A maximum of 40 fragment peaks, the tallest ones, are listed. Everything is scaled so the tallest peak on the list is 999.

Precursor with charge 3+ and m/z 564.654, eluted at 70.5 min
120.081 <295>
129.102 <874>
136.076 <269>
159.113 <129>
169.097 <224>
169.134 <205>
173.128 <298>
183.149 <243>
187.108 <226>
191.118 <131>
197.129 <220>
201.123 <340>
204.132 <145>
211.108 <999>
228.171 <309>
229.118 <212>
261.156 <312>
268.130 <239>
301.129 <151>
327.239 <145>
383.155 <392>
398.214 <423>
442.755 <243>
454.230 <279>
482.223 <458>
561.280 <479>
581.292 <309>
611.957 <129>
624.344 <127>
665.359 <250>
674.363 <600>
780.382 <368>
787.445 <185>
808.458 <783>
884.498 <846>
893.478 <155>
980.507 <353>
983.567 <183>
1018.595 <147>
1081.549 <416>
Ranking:
1. LN[-17.0265]GDVVKVPLLYHNK: 0.75
Measured neutral mass: 1690.940 Da
What each peak is:
120.081 <295> unknown
129.102 <874> y1-H2O
136.076 <269> imm(Y)
159.113 <129> unknown
169.097 <224> unknown
169.134 <205> int VP-CO
173.128 <298> unknown
183.149 <243> unknown
187.108 <226> unknown
191.118 <131> unknown
197.129 <220> int VP
201.123 <340> unknown
204.132 <145> unknown
211.108 <999> b2
228.171 <309> int VK
229.118 <212> unknown
261.156 <312> y2
268.130 <239> b3
301.129 <151> int YH
327.239 <145> int VVK
383.155 <392> b4
398.214 <423> y3
442.755 <243> y7++
454.230 <279> a5
482.223 <458> b5
561.280 <479> y4
581.292 <309> b6
611.957 <129> unknown
624.344 <127> unknown
665.359 <250> unknown
674.363 <600> y5
780.382 <368> unknown
787.445 <185> y6
808.458 <783> b8
884.498 <846> y7
893.478 <155> unknown
980.507 <353> unknown
983.567 <183> y8
1018.595 <147> b10
1081.549 <416> unknown

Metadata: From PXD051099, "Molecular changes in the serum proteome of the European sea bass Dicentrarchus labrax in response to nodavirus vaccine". Sample organism: Dicentrarchus labrax. Sample conditions: material: blood serum. Protein digestion was performed with trypsin. Mass spectrometer used: Orbitrap Exploris 480.